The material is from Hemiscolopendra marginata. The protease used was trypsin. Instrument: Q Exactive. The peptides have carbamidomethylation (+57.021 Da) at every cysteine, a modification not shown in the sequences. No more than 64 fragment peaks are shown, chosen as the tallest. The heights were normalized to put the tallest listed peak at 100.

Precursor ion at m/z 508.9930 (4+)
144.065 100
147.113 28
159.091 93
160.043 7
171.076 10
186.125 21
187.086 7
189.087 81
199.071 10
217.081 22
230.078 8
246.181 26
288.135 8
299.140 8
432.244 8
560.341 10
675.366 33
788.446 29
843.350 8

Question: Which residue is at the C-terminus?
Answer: Lysine, symbol K.

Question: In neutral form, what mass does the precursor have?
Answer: The m/z less the proton mass (1.00728), all multiplied by 4, is 2031.943 Da.

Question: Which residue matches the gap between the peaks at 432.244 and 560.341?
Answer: The match is lysine (K): gap 128.097, residue mass 128.095.

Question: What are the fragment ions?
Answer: 147.113 y1; 246.181 y2; 432.244 y4; 560.341 y5; 675.366 y6; 788.446 y7; 217.081 b2; 843.350 b7; 199.071 b2-H2O; 189.087 a2; 186.125 internal-GK; 288.135 internal-TW; 159.091 immonium W

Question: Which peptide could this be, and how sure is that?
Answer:
#1 DTDGKYYDTWIDKGEVK [confident, 99%]

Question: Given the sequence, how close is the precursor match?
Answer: The error is +0.2 ppm, given a calculated m/z of 508.9929.

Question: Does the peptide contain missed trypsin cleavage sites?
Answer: Yes, 2; the enzyme did not cut after K5 and K13.

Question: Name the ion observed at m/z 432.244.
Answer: The ion y4 accounts for m/z 432.244: the last 4 residues (GEVK), charge 1+.

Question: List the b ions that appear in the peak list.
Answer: b2 and b7.